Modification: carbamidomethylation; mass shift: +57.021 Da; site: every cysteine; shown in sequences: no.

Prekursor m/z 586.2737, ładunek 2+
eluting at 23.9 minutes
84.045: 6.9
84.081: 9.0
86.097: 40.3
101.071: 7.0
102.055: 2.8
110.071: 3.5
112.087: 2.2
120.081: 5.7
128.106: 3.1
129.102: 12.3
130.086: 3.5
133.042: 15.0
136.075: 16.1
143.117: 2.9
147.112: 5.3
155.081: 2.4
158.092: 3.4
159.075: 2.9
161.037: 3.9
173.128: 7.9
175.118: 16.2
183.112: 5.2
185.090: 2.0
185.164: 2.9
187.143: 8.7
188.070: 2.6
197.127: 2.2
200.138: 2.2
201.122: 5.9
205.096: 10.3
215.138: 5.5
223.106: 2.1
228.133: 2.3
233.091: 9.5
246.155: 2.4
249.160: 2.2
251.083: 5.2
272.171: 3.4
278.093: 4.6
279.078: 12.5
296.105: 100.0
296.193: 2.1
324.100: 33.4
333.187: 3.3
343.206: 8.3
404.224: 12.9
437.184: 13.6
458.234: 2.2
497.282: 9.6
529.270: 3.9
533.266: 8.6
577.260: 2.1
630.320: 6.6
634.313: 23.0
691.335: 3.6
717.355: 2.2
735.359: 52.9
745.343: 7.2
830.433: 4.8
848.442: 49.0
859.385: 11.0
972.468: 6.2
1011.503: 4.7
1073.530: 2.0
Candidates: {"CYLTTEASAR": "99%"}
Formula: C48H78N14O18S; Bonds covered: 9 of 9; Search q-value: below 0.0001; Species: Phaeodactylum tricornutum; Neutral mass: 1170.533 Da; Residues the ladder does not order: none
Assigned peaks: 296.105 = a2+ | 735.359 = y7+ | 848.442 = y8+ | 86.097 = immonium L/I | 324.100 = b2+ | 634.313 = y6+ | 175.118 = y1+ | 136.075 = immonium Y | 133.042 = a1+ | 437.184 = b3+ | 404.224 = y4+ | 187.143 = int(LT-CO) | 533.266 = y5+ | 84.045 = immonium E-H2O | 215.138 = int(LT) | 830.433 = y8-H2O+ | 1011.503 = y9+ | 158.092 = y1-NH3+ | 333.187 = y3+ | 159.075 = int(AS) | 102.055 = immonium E | 246.155 = y2+ | 717.355 = y7-H2O+ | 112.087 = immonium R-NH3 | 197.127 = int(LT-H2O)

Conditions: Organism: Phaeodactylum tricornutum. Experimental condition: material: cells. Proteolysis: trypsin. Data acquired on Q Exactive Plus.